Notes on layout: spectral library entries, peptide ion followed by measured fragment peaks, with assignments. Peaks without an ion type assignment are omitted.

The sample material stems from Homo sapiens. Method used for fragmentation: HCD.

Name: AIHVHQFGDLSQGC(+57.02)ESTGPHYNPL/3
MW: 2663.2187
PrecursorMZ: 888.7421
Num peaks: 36
101.07 13 imm. Q
157.13 10 a2
216.10 9 internal SQ
229.15 100 y2
322.19 24 b3
343.20 8 y3
417.23 9 b7(2+)
421.25 15 b4
503.25 85 b9(2+)
558.31 17 b5
559.79 31 b10(2+)
594.30 28 b11-H2O(2+)
603.31 26 b11(2+)
658.32 17 b12-H2O(2+)
667.33 20 b12(2+)
686.37 19 b6
695.85 17 b13(2+)
740.38 9 y6
775.86 9 b14(2+)
797.39 26 y7
833.44 12 b7
840.37 10 b15(2+)
898.44 16 y8
985.47 33 y9
1005.49 48 b9
1114.51 24 y10
1118.57 35 b10
1187.59 20 b11-H2O
1205.61 29 b11
1218.54 45 b22(2+)
1274.53 14 y11
1315.64 24 b12-H2O
1331.56 61 y12
1442.59 8 y13-NH3
1459.63 8 y13
1546.65 13 y14
Assignment confidence: fairly high, 90%